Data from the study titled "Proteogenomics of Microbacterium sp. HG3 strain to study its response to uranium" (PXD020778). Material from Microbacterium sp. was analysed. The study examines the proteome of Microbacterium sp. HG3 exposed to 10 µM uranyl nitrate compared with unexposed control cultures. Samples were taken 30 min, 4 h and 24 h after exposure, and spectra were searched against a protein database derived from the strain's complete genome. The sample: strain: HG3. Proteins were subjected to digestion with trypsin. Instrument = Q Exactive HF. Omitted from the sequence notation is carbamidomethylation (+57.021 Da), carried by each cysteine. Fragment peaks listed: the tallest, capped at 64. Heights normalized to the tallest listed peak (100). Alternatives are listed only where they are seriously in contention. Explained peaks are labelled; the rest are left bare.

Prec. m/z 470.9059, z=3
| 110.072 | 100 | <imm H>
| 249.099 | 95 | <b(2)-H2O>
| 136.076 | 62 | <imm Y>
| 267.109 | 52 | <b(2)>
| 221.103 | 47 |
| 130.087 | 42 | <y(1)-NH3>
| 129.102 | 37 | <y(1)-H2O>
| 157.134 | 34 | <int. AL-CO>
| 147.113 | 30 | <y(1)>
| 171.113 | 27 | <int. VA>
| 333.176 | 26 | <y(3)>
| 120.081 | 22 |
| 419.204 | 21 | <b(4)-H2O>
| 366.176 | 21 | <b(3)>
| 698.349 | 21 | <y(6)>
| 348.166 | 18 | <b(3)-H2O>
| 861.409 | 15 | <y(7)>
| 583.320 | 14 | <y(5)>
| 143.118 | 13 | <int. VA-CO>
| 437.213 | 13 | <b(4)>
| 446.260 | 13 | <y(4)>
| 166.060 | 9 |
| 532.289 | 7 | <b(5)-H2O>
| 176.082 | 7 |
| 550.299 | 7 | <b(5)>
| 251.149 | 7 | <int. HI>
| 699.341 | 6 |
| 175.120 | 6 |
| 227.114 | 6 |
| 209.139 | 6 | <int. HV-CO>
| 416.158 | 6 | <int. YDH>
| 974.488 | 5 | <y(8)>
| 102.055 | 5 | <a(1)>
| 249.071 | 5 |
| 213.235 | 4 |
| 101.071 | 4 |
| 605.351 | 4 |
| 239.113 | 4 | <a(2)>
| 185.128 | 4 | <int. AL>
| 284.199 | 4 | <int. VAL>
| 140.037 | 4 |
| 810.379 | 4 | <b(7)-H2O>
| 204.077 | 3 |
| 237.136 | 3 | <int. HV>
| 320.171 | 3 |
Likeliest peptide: EHVALYDHIGEK (0.99)
Formula: C63H95N17O20
Matched intensity: 85%
Bonds covered: 9 of 11
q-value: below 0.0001